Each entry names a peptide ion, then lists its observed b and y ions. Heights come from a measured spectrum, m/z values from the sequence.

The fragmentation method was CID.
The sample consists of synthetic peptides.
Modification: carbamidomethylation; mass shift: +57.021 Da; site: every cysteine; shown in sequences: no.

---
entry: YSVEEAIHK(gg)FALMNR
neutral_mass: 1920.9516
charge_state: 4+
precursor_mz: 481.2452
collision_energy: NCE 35
mass: [175.119, 210.605, 251.103, 267.147, 289.162, 331.848, 377.534, 391.196, 415.229, 420.202, 438.908, 440.219, 463.898, 465.222, 497.269, 501.593, 524.937, 533.286, 545.273, 557.959, 565.798, 586.291, 586.970, 604.324, 608.256, 622.340, 657.859, 659.825, 679.293, 695.344, 722.380, 751.392, 786.901]
ab: [2.0, 5.0, 15.0, 2.0, 7.0, 4.0, 2.0, 1.0, 2.0, 28.0, 6.0, 3.0, 18.0, 4.0, 4.0, 12.0, 8.0, 21.0, 3.0, 100.0, 11.0, 2.0, 53.0, 15.0, 3.0, 7.0, 6.0, 2.0, 2.0, 4.0, 22.0, 5.0, 12.0]
ann: ["y1", "y3++", "b2", "y4++", "y2", "y7+++", "y8+++", "b9+++", "y9+++", "y3", "y10+++", "b10+++", "b11+++", "b8++", "y7++", "b12+++", "y12+++", "y4", "b13+++", "y13+++", "y8++", "b9++", "y14+++", "y5", "b5", "y9++", "y10++", "b10++", "b6", "b11++", "y11++", "y6", "y12++"]

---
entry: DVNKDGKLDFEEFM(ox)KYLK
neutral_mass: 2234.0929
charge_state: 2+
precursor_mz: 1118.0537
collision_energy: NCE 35
mass: [423.260, 457.241, 551.355, 572.267, 629.289, 698.391, 739.865, 757.384, 769.362, 832.424, 842.880, 845.459, 870.468, 889.937, 906.927, 953.985, 974.502, 985.495, 988.459, 1011.006, 1045.001, 1060.540, 1103.544, 1132.563, 1250.613, 1261.606, 1365.640, 1390.649, 1478.724, 1537.717, 1606.819, 1663.840, 1684.752, 1778.867, 1812.847]
ab: [8.8, 8.8, 5.0, 37.5, 3.8, 5.0, 2.5, 13.7, 1.2, 5.0, 2.5, 12.5, 17.5, 7.5, 5.0, 7.5, 17.5, 66.3, 25.0, 11.2, 100.0, 71.2, 7.5, 5.0, 47.5, 17.5, 18.8, 16.2, 21.3, 7.5, 2.5, 37.5, 3.8, 8.8, 5.0]
ann: ["y3", "b4", "y4", "b5", "b6", "y5", "y11++", "b7", "b13++", "y13++", "b14++", "y6", "b8", "y14++", "b15++", "y15++", "y7", "b9", "b16++", "y16++", "b17++", "y17++", "y8", "b10", "y9", "b11", "y10", "b12", "y11", "b13", "y12", "y13", "b14", "y14", "b15"]

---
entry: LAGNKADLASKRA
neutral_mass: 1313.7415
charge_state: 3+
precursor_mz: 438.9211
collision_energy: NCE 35
mass: [185.128, 231.145, 246.156, 266.664, 323.206, 335.680, 356.193, 374.251, 380.719, 392.222, 416.238, 427.740, 461.283, 471.256, 480.285, 484.288, 532.320, 537.307, 565.817, 601.336, 645.404, 670.352, 760.431, 783.436, 831.468]
ab: [11.0, 4.0, 1.0, 7.0, 80.0, 2.0, 1.0, 3.0, 2.0, 2.0, 6.0, 10.0, 23.0, 1.0, 5.0, 1.0, 13.0, 6.0, 100.0, 47.0, 3.0, 35.0, 2.0, 4.0, 2.0]
ann: ["b2", "y4++", "y2", "y5++", "y6++", "b7++", "b4", "y3", "y7++", "b8++", "y8++", "b9++", "y4", "b10++", "y9++", "b5", "y5", "y10++", "y11++", "y12++", "y6", "b7", "y7", "b8", "y8"]

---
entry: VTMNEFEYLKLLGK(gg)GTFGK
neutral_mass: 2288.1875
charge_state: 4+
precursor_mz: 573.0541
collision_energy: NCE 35
mass: [201.123, 376.208, 404.719, 452.250, 461.261, 480.285, 509.272, 517.803, 523.300, 581.851, 615.337, 638.393, 653.351, 684.847, 696.027, 697.031, 719.924, 722.318, 741.389, 751.410, 784.446, 808.431, 851.360, 857.980, 922.501, 979.523]
ab: [4.0, 2.0, 6.0, 2.0, 2.0, 6.0, 6.0, 4.0, 4.0, 3.0, 4.0, 4.0, 9.0, 1.0, 1.0, 100.0, 14.0, 2.0, 1.0, 1.0, 7.0, 3.0, 1.0, 3.0, 5.0, 7.0]
ann: ["b2", "y6++", "y7++", "y4", "y8++", "y12+++", "y5", "y9++", "y13+++", "y10++", "y15+++", "y11++", "y16+++", "b11++", "b17+++", "y17+++", "y12++", "b6", "b12++", "y6", "y13++", "y7", "b7", "y14++", "y15++", "y16++"]

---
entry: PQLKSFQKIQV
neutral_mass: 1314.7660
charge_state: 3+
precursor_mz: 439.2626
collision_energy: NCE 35
mass: [226.119, 234.152, 246.145, 277.668, 339.203, 351.203, 359.229, 381.729, 415.232, 425.245, 467.298, 479.279, 487.324, 489.293, 535.821, 545.835, 554.330, 599.851, 609.864, 615.382, 762.451, 829.457, 849.483]
ab: [21.8, 1.8, 3.6, 5.5, 16.4, 9.1, 12.7, 29.1, 14.6, 23.6, 9.1, 12.7, 16.4, 7.3, 21.8, 100.0, 3.6, 30.9, 54.6, 14.6, 5.5, 1.8, 7.3]
ann: ["b2", "b4++", "y2", "b5++", "b3", "b6++", "y3", "y6++", "b7++", "y7++", "b4", "b8++", "y4", "y8++", "b9++", "y9++", "b5", "b10++", "y10++", "y5", "y6", "b7", "y7"]

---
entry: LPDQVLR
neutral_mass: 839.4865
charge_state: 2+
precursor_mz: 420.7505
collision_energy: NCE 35
mass: [175.119, 211.144, 288.203, 315.682, 326.171, 364.208, 387.271, 515.330, 553.298, 630.357, 666.382, 727.410]
ab: [2.0, 3.0, 3.0, 2.0, 2.0, 100.0, 4.0, 3.0, 2.0, 16.0, 1.0, 11.0]
ann: ["y1", "b2", "y2", "y5++", "b3", "y6++", "y3", "y4", "b5", "y5", "b6", "y6"]

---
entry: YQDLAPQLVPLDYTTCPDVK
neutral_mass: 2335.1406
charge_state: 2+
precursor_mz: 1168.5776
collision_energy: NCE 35
mass: [407.156, 458.261, 520.240, 591.277, 719.339, 816.389, 820.387, 873.443, 908.961, 929.473, 983.450, 1023.017, 1028.541, 1087.046, 1098.477, 1125.594, 1211.561, 1238.678, 1308.614, 1407.682, 1520.766, 1617.816, 1648.825, 1745.878, 1816.915, 1878.894]
ab: [3.0, 4.0, 2.0, 8.0, 3.0, 2.0, 3.0, 13.0, 3.0, 8.0, 7.0, 3.0, 35.0, 4.0, 4.0, 5.0, 1.0, 1.0, 100.0, 20.0, 4.0, 1.0, 1.0, 43.0, 3.0, 3.0]
ann: ["b3", "y4", "b4", "b5", "y6", "b7", "y7", "y15++", "y16++", "b8", "y8", "y18++", "b9", "y19++", "y9", "b10", "y10", "b11", "y11", "y12", "y13", "b14", "y14", "y15", "y16", "b16"]

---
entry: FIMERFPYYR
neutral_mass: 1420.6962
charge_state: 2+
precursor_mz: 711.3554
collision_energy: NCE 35
mass: [261.160, 338.182, 339.176, 373.187, 392.200, 451.238, 461.236, 501.246, 515.759, 521.243, 542.768, 581.279, 598.298, 624.299, 637.821, 677.344, 745.367, 824.412, 901.468, 921.465, 1030.510, 1084.528, 1161.551, 1247.592, 1274.635]
ab: [22.1, 8.8, 4.4, 2.9, 2.9, 100.0, 1.5, 7.4, 4.4, 5.9, 5.9, 42.7, 86.8, 10.3, 16.2, 48.5, 67.6, 25.0, 5.9, 7.4, 5.9, 30.9, 8.8, 60.3, 2.9]
ann: ["b2", "y2", "b5++", "y5++", "b3", "y6++", "b7++", "y3", "y7++", "b4", "b8++", "y8++", "y4", "b9++", "y9++", "b5", "y5", "b6", "y6", "b7", "y7", "b8", "y8", "b9", "y9"]

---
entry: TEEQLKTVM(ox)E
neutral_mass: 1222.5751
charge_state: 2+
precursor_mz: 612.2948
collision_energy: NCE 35
mass: [231.098, 295.096, 360.140, 394.164, 415.716, 465.251, 488.199, 495.212, 497.250, 538.768, 561.771, 601.283, 623.307, 729.378, 736.391, 830.425, 864.450, 929.494, 993.492, 1076.529]
ab: [34.0, 51.0, 15.0, 12.0, 3.0, 5.0, 31.0, 40.0, 28.0, 40.0, 2.0, 49.0, 100.0, 24.0, 38.0, 15.0, 28.0, 90.0, 56.0, 15.0]
ann: ["b2", "y2", "b3", "y3", "b7++", "b8++", "b4", "y4", "y8++", "b9++", "y9++", "b5", "y5", "b6", "y6", "b7", "y7", "b8", "y8", "b9"]

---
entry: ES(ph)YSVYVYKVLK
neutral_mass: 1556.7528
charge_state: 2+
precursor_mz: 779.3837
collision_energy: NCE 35
mass: [260.197, 297.048, 359.265, 375.250, 456.781, 460.112, 487.360, 506.315, 547.144, 549.832, 600.255, 631.363, 646.212, 650.424, 706.331, 714.862, 749.492, 809.275, 908.344, 912.555, 1011.624, 1071.407, 1098.656, 1199.502, 1261.719, 1298.570, 1411.655, 1428.717]
ab: [17.0, 2.0, 13.0, 26.0, 6.0, 6.0, 27.0, 7.0, 6.0, 27.0, 14.0, 74.0, 29.0, 74.0, 15.0, 21.0, 67.0, 2.0, 4.0, 100.0, 11.0, 8.0, 14.0, 2.0, 2.0, 5.0, 10.0, 1.0]
ann: ["y2", "b2", "y3", "y6++", "y7++", "b3", "y4", "y8++", "b4", "y9++", "b9++", "y10++", "b5", "y5", "b11++", "y11++", "y6", "b6", "b7", "y7", "y8", "b8", "y9", "b9", "y10", "b10", "b11", "y11"]

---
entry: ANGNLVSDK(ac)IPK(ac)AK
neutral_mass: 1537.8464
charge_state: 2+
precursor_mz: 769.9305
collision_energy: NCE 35
mass: [357.152, 388.255, 470.236, 485.308, 485.782, 535.316, 569.304, 591.858, 598.392, 648.880, 656.336, 661.359, 677.390, 883.525, 941.469, 970.557, 1054.553, 1069.625, 1182.709, 1321.711, 1392.748]
ab: [2.0, 2.0, 5.0, 100.0, 9.0, 8.0, 8.0, 1.0, 11.0, 1.0, 1.0, 1.0, 5.0, 11.0, 4.0, 75.0, 35.0, 31.0, 5.0, 3.0, 4.0]
ann: ["b4", "y3", "b5", "y4", "y8++", "y9++", "b6", "y10++", "y5", "y11++", "b7", "b12++", "y12++", "y7", "b9", "y8", "b10", "y9", "y10", "b12", "b13"]